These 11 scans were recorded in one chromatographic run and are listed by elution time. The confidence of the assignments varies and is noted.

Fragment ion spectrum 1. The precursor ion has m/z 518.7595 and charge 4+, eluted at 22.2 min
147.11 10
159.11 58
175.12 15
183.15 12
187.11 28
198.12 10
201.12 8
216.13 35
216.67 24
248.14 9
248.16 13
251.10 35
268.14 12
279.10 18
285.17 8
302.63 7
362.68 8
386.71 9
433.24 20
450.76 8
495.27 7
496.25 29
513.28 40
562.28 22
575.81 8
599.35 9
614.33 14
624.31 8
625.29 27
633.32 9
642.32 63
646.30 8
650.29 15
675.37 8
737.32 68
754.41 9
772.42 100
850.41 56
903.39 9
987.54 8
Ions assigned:
147.11	y1 +K
248.16	y2 +T
433.24	y4 +GQ
562.28	y5 +E
675.37	y6 +I
772.42	y7 +P
386.71	y7++
450.76	y8++ +K
987.54	y9 +S
575.81	y10++ +Y
633.32	y11++ +D
285.17	b2 +QR
513.28	b4 +ID
642.32	b5 +E
754.41	y7-H2O
268.14	b2-NH3
495.27	b4-H2O
496.25	b4-NH3
248.14	b4-H2O++
624.31	b5-H2O
625.29	b5-NH3
903.39	b7-NH3
614.33	a5
198.12	int SK-H2O
216.13	int SK
251.10	int YS
279.10	int YD
Putative peptide: QRIDEYDYSKPIEGQTK selected as M+2 - 99%
Chemical formula: C90H140N24O32
Backbone bonds with an ion: 13 of 16
Observed mass: 2071.009 Da (M+2 peak)
Order not fixed by the main ion series: Q1-R2, I3-D4, G14-Q15

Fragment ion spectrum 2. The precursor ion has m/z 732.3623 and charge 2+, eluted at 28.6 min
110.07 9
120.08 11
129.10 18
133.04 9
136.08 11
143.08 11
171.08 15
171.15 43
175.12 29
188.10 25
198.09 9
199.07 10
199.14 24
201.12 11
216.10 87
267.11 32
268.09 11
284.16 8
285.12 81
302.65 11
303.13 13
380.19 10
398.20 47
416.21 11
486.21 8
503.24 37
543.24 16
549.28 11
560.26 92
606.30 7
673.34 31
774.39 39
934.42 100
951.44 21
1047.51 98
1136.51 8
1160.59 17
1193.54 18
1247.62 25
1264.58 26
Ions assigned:
175.12	y1 +R
503.24	y4 +PAC(cam)
560.26	y5 +G
673.34	y6 +I
774.39	y7 +T
934.42	y8 +C(cam)
1047.51	y9 +I
1160.59	y10 +I
1247.62	y11 +S
216.10	b2 +NT
303.13	b3 +S
416.21	b4 +I
486.21	y4-NH3
543.24	y5-NH3
198.09	b2-H2O
199.07	b2-NH3
285.12	b3-H2O
398.20	b4-H2O
188.10	a2
201.12	int SI
133.04	Imm-C(cam)
Putative peptide: NTSIIC(cam)TIGPAC(cam)R selected as M+1 - 99%
Chemical formula: C59H103N19O20S2
Backbone bonds with an ion: 9 of 12
Observed mass: 1462.710 Da (M+1 peak)
Order not fixed by the main ion series: N1-T2, P10-C12

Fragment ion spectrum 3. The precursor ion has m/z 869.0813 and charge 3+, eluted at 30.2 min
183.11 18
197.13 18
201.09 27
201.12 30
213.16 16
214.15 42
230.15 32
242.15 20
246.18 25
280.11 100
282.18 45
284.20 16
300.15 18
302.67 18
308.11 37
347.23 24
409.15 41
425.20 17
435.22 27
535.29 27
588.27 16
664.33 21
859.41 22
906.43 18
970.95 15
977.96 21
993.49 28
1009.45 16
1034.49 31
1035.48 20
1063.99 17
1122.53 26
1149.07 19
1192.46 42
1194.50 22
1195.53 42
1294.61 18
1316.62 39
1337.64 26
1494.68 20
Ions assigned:
246.18	y2 +VK
347.23	y3 +T
535.29	y5 +GM
664.33	y6 +E
993.49	y9 +SLE
1122.53	y10 +E
1316.62	y12 +GH
977.96	y17++
1034.49	y18++ +L
1149.07	y20++ +TK
308.11	b2 +C(cam)F
409.15	b3 +T
588.27	b9++
906.43	b15++
970.95	b16++ +E
1035.48	b17++ +E
1063.99	b18++ +G
280.11	a2
183.11	int SL-H2O
201.12	int SL
230.15	int TK
Putative peptide: C(cam)FTKLEVC(cam)HLGHESLEEGMTVK selected as M+1 - 99%
Chemical formula: C111H178N30O36S3
Backbone bonds with an ion: 14 of 21
Observed mass: 2604.222 Da (M+1 peak)
Order not fixed by the main ion series: C1-F2, E6-H9, G11-H12, S14-L15, V21-K22

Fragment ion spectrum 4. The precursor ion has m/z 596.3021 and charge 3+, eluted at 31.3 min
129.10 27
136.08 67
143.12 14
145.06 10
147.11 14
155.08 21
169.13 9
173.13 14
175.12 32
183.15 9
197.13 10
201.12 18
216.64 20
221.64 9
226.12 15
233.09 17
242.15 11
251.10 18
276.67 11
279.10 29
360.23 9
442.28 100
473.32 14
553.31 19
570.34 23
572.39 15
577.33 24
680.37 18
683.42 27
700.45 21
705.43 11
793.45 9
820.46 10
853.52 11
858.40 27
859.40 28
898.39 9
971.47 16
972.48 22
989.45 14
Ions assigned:
147.11	y1 +K
577.33	y5
705.43	y6 +K
820.46	y7 +D
680.37	y13++
279.10	b2 +YD
129.10	y1-H2O
251.10	a2
226.12	int PGA
136.08	Imm-Y
Putative peptide: YDFPGASNIDKPGYLK selected as M+2 - 90%
Chemical formula: C83H121N19O25
Backbone bonds with an ion: 6 of 15
Observed mass: 1785.884 Da (M+2 peak)
Order not fixed by the main ion series: Y1-D2, P4-I9, P12-L15

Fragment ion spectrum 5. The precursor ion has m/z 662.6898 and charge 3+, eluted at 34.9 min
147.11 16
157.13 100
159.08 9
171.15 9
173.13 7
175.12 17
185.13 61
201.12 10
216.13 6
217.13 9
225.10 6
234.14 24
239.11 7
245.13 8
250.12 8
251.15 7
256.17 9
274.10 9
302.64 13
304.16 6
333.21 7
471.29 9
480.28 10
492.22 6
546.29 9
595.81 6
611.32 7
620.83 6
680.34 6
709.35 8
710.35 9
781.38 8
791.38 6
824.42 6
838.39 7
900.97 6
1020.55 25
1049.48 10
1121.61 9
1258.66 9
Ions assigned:
147.11	y1 +K
234.14	y2 +S
333.21	y3 +V
480.28	y4 +F
611.32	y5 +M
1020.55	y9
1121.61	y10 +T
1258.66	y11 +H
900.97	y17++
185.13	b2 +AL
256.17	b3 +A
216.13	y2-H2O
620.83	y11-H2O++
157.13	a2
159.08	int AS
239.11	int HT
274.10	int SEG
492.22	int NVMF
Putative peptide: ALASEGVVHTPVNVMFVSK selected as M+1 - 99%
Chemical formula: C89H145N23O26S
Backbone bonds with an ion: 10 of 18
Observed mass: 1985.048 Da (M+1 peak)
Order not fixed by the main ion series: A1-L2, S4-V8, P11-V14

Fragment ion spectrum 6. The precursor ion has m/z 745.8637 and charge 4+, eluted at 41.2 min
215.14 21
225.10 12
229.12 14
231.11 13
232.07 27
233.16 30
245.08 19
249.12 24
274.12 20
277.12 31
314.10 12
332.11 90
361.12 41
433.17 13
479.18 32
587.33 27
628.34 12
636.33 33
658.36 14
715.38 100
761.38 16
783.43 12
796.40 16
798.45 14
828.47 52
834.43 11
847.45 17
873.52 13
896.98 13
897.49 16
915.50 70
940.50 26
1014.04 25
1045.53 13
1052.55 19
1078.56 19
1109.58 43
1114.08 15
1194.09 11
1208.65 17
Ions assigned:
587.33	y6
658.36	y7 +A
715.38	y8 +G
828.47	y9 +I
915.50	y10 +S
1052.55	y11 +H
1109.58	y12 +G
1208.65	y13 +V
847.45	y17++
896.98	y18++ +V
940.50	y19++ +S
1014.04	y20++ +F
1078.56	y21++ +E
1114.08	y22++ +A
1194.09	y23++ +C(cam)
796.40	y23+++
332.11	b3 +SDE
479.18	b4 +F
897.49	y10-H2O
314.10	b3-H2O
225.10	int HS
229.12	int VE
232.07	int C(cam)A
245.08	int DE
249.12	int EF-CO
274.12	int IC(cam)
277.12	int EF
361.12	int C(cam)AE
Putative peptide: SDEFIC(cam)AEFSVEKDLVGHSIGAGGANIR selected as M+2 - 99%
Chemical formula: C128H200N36O44S
Backbone bonds with an ion: 17 of 27
Observed mass: 2979.426 Da (M+2 peak)
Order not fixed by the main ion series: S1-E3, E12-L15, G23-R28

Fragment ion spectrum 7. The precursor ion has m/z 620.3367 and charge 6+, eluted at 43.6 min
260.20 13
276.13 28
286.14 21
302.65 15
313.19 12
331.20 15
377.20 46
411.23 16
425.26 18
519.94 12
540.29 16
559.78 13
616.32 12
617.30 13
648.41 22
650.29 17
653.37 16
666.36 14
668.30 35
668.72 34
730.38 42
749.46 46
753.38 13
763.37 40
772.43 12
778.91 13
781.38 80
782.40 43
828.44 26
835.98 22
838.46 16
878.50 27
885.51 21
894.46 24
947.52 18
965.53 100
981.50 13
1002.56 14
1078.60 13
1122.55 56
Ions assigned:
425.26	y3 +LHR
540.29	y4 +D
653.37	y5 +L
782.40	y6 +E
1122.55	y9 +PNE
838.46	y14++
981.50	b9
559.78	b10++ +H
616.32	b11++ +L
411.23	b11+++
730.38	b13++ +VE
778.91	b14++ +P
828.44	b15++ +V
617.30	y10-NH3++
286.14	int VDA
Putative peptide: TKLHSDLADHLVEPVVDAVLAIKQPNEELDLHR selected as M+2 - 90%
Chemical formula: C164H268N46O52
Backbone bonds with an ion: 12 of 32
Observed mass: 3715.977 Da (M+2 peak)
Order not fixed by the main ion series: T1-D9, V12-E13, V16-V19, L20-Q24, P25-E27, L31-R33

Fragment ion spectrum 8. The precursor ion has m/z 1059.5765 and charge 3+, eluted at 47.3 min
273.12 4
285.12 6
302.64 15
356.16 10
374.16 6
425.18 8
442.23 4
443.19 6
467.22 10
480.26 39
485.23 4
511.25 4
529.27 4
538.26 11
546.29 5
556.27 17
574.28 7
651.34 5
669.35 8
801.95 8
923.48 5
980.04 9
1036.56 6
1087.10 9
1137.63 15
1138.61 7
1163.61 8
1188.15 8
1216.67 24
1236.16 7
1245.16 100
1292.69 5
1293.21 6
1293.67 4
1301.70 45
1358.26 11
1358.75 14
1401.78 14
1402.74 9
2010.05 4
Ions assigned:
480.26	y4
1163.61	y11
801.95	y15++
923.48	y17++ +NE
980.04	y18++ +I
1036.56	y19++ +I
1087.10	y20++ +T
1137.63	y21++ +T
1188.15	y22++ +T
1216.67	y23++ +G
1245.16	y24++ +G
1301.70	y25++ +L
1358.26	y26++ +L
1401.78	y27++ +S
374.16	b5
574.28	b7 +SL
651.34	y12-H2O++
1236.16	y24-H2O++
1292.69	y25-H2O++
1293.21	y25-NH3++
285.12	b4-H2O
356.16	b5-H2O
443.19	b6-H2O
556.27	b7-H2O
669.35	b8-H2O
546.29	a7
273.12	int GSGA
Putative peptide: TGSGASLLGGTTTIINEIAVRPGLSITDAYAR selected as M+1 - 90%
Chemical formula: C137H231N39O47
Backbone bonds with an ion: 14 of 31
Observed mass: 3175.708 Da (M+1 peak)
Order not fixed by the main ion series: T1-A5, N16-E17, I18-R21, P22-D28, A29-R32

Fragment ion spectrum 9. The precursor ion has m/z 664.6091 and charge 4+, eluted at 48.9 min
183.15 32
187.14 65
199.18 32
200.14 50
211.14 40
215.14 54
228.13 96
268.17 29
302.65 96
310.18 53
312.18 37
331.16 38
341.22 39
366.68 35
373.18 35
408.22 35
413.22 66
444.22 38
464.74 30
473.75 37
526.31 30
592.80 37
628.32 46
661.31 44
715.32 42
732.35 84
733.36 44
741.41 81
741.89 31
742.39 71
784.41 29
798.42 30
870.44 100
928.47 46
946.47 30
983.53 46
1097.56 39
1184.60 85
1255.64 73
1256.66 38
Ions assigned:
312.18	y2 +HR
413.22	y3 +T
526.31	y4 +I
741.41	y6 +SQ
870.44	y7 +E
983.53	y8 +L
1097.56	y9 +N
1184.60	y10 +S
592.80	y10++
1255.64	y11 +A
628.32	y11++
741.89	y13++ +NL
798.42	y14++ +I
661.31	b5
331.16	b5++
732.35	b6 +A
366.68	b6++
946.47	b8 +IT
473.75	b8++
733.36	y13-NH3++
715.32	b6-NH3
928.47	b8-H2O
464.74	b8-H2O++
187.14	int IT-CO
200.14	int IN-CO
215.14	int IT
228.13	int IN
341.22	int IIN
373.18	int PFQ
444.22	int PFQA
742.39	y13++ iso1
Putative peptide: KC(cam)PFQAITIINLASNLESQITHR selected as M+1 - 99%
Chemical formula: C116H192N34O35S
Backbone bonds with an ion: 14 of 22
Observed mass: 2654.407 Da (M+1 peak)
Order not fixed by the main ion series: K1-Q5, I7-T8, N11-L12, S18-Q19, H22-R23

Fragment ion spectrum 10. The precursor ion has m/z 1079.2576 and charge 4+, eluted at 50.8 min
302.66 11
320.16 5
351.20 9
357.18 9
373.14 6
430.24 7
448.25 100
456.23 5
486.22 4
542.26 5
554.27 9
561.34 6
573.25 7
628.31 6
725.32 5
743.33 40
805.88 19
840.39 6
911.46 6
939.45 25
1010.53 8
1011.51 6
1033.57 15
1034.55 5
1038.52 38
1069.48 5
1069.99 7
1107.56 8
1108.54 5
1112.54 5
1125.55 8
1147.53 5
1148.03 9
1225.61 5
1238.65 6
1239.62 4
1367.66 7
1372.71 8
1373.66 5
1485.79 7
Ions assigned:
351.20	y3 +FGK
448.25	y4 +P
561.34	y5 +I
1033.57	y9
1372.71	y12 +AMH
1069.48	y19++
1147.53	y21++ +GV
628.31	b6
743.33	b7 +D
840.39	b8 +P
939.45	b9 +V
1038.52	b10 +V
1125.55	b11 +S
1238.65	b12 +L
805.88	b15++ +ENE
430.24	y4-H2O
725.32	b7-H2O
1108.54	b11-NH3
554.27	b11-H2O++
911.46	a9
1010.53	a10
320.16	int YGV
357.18	int LEN
373.14	int ENE
486.22	int LENE
1148.03	y21++ iso1
Putative peptide: AGIRDDDPVVSLENELMYGVAM(ox)DTSDEAMHPDFLIPFGK selected as M+3 - 70% or AGIRDDDPVVSLENELMYGVAMDTSDEAM(ox)HPDFLIPFGK selected as M+3 - 15%
Observed mass: 4313.001 Da (M+3 peak)

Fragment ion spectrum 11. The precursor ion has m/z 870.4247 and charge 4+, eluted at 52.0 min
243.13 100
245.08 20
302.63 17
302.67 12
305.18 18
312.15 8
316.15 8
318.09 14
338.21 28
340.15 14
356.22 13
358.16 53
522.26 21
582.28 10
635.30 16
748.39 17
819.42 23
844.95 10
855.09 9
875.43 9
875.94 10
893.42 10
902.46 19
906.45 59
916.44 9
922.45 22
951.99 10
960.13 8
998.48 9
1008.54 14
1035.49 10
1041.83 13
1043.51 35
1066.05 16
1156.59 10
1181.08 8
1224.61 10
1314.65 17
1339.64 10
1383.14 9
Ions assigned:
305.18	y3 +SAK
635.30	y6 +SQD
748.39	y7 +L
819.42	y8 +A
906.45	y9 +S
1043.51	y10 +H
522.26	y10++
1156.59	y11 +L
1314.65	y13 +SA
844.95	y16++ +KFV
902.46	y17++ +D
951.99	y18++ +V
1008.54	y19++ +L
1066.05	y20++ +D
1181.08	y22++ +TE
1224.61	y23++ +S
855.09	y24+++ +D
1339.64	y25++ +D
893.42	y25+++
1383.14	y26++ +S
922.45	y26+++
960.13	y27+++ +L
998.48	y28+++ +D
243.13	b2 +EL
356.22	b3 +L
338.21	b3-H2O
582.28	b5-H2O
245.08	int ED
316.15	int DLS
318.09	int SDD
340.15	int LED-H2O
358.16	int LED
Putative peptide: ELLEDLSDDSTEDLVDKFVSALHSALSQDSAK selected as M+1 - 99%
Chemical formula: C148H237N37O59
Backbone bonds with an ion: 22 of 31
Observed mass: 3477.670 Da (M+1 peak)
Order not fixed by the main ion series: E1-L2, T11-E12, K17-V19, S20-A21, S27-D29, S30-K32

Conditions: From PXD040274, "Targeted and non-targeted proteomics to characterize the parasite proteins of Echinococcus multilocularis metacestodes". The sample comes from Echinococcus multilocularis. Vesicle tissue lysed in 8 M urea, reduced, alkylated, short SDS-PAGE, lane cut into five slices, in-gel trypsin digestion; nanoLC C18 40-min gradient on Q Exactive, data-dependent top-10 label-free acquisition. The peptides come from proteins digested with trypsin. MS2 fragmentation method: HCD.